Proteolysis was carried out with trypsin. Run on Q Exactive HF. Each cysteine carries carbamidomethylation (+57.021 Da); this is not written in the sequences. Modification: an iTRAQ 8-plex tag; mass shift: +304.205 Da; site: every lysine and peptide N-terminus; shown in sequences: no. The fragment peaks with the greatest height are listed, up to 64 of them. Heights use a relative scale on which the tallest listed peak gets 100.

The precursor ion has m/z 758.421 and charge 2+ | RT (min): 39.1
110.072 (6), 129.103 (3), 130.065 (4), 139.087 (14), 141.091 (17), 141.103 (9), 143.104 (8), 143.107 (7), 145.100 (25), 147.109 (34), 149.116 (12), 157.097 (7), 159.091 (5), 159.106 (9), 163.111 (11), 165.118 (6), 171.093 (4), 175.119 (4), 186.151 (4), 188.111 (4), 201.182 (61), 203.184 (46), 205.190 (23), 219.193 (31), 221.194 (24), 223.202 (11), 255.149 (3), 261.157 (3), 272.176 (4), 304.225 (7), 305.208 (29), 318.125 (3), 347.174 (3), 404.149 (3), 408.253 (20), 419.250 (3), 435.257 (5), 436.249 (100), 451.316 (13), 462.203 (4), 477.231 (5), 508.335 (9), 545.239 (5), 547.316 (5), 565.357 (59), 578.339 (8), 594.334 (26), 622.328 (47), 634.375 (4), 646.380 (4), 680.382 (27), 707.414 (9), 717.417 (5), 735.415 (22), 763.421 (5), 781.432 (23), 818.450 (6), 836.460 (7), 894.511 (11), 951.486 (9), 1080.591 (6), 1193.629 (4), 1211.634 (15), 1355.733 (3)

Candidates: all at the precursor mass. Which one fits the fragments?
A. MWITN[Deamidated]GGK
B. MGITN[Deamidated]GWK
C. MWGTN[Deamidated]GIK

MWITN[Deamidated]GGK, labeled A. b and y ions matched: 12 for A, 4 for B and 6 for C.

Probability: 99%
Fragment assignments: 159.091 is immonium W, 305.208 is cleaved tag, 408.253 is a1, 436.249 is b1, 451.316 is y1, 508.335 is y2, 565.357 is y3, 594.334 is a2, 622.328 is b2, 680.382 is y4, 707.414 is a3, 735.415 is b3, 763.421 is y5-H2O, 781.432 is y5, 818.450 is b4-H2O, 836.460 is b4, 894.511 is y6, 951.486 is b5, 1080.591 is y7